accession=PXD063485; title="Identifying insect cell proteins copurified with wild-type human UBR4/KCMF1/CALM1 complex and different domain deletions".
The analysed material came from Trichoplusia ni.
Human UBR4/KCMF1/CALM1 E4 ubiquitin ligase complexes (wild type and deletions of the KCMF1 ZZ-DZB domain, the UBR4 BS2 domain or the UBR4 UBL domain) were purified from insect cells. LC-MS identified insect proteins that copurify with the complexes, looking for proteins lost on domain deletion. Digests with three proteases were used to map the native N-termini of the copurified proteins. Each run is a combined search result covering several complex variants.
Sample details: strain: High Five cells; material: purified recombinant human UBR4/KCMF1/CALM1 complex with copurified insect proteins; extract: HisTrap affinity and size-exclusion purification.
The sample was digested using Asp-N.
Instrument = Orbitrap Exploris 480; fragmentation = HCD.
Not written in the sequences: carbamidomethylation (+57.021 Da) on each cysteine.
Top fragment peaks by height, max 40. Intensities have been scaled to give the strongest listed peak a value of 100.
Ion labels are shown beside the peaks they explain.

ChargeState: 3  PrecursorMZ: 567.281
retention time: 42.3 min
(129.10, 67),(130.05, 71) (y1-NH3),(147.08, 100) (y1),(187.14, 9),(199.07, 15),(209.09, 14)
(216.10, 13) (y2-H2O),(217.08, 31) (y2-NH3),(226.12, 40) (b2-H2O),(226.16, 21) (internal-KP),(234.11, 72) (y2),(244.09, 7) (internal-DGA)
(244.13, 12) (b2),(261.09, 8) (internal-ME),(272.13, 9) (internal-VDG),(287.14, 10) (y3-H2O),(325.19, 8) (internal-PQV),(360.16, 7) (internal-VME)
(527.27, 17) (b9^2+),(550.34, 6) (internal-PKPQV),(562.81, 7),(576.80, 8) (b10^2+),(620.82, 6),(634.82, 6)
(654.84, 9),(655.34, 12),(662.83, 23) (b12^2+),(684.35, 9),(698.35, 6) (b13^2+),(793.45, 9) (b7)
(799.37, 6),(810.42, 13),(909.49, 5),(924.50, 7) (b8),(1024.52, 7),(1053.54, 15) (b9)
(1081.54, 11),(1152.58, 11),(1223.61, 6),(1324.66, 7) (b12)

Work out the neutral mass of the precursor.
The neutral mass is 1698.821 Da, from (m/z − 1.00728) × 3.

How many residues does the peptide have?
Its length is 16 residues.

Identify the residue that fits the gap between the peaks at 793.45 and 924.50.
Gap: 131.05 | Match: methionine (M) | Residue mass: 131.04

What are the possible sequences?
1) DKPKPQVMEVDGAASQ 0.98

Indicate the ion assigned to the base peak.
What appears at m/z 147.08 is y1, namely the last residue (Q), charge 1+.